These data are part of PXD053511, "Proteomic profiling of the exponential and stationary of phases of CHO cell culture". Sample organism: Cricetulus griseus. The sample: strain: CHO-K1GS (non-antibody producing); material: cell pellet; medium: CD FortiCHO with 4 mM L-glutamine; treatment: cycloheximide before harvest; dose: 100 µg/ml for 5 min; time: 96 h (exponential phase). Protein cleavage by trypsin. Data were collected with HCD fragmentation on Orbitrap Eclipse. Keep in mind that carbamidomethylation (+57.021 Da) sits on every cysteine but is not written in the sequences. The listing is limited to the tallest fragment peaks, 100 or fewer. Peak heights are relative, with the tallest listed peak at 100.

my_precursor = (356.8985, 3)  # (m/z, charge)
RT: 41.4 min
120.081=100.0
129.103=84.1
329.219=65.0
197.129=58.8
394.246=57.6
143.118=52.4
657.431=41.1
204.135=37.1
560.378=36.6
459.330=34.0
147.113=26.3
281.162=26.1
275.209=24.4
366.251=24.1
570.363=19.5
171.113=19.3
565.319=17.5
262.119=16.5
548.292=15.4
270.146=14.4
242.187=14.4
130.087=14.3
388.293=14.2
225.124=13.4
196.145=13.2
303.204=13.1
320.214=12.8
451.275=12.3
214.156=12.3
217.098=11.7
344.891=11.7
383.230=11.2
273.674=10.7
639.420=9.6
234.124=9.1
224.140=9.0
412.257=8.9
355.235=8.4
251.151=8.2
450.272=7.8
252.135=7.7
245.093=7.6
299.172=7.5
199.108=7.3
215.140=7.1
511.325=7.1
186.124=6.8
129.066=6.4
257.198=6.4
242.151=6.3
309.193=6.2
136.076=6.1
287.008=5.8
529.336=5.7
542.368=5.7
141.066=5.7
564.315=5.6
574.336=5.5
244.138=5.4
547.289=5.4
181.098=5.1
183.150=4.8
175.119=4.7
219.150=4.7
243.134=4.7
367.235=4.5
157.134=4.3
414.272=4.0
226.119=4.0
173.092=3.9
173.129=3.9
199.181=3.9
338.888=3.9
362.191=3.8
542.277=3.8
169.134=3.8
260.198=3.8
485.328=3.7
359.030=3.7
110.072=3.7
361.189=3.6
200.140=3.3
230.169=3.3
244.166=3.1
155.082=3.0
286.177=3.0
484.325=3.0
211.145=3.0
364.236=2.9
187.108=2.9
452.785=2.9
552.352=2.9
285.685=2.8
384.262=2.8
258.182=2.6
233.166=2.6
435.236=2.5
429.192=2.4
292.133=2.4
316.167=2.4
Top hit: QLGLPTALKK
P(correct): 99%
Molecular formula: C49H89N13O13
Monoisotopic mass: 1067.6703 Da
Mass error: +3.2 ppm
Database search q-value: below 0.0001
Fragment assignments:
m/z 129.103: y1-H2O
m/z 130.087: y1-NH3
m/z 147.113: y1
m/z 214.156: a2
m/z 224.140: b2-H2O
m/z 225.124: b2-NH3
m/z 230.169: y4++
m/z 242.151: b2
m/z 252.135: int(PTA-H2O)
m/z 257.198: y2-H2O
m/z 258.182: y2-NH3
m/z 270.146: int(PTA)
m/z 275.209: y2
m/z 281.162: b3-H2O
m/z 286.177: int(TAL)
m/z 299.172: b3
m/z 320.214: y6-H2O++
m/z 329.219: y6++
m/z 383.230: int(LPTA)
m/z 384.262: a4
m/z 388.293: y3
m/z 394.246: b4-H2O
m/z 412.257: b4
m/z 414.272: y8++
m/z 452.785: b9-H2O++
m/z 459.330: y4
m/z 511.325: int(PTALK)
m/z 542.368: y5-H2O
m/z 560.378: y5
m/z 639.420: y6-H2O
m/z 657.431: y6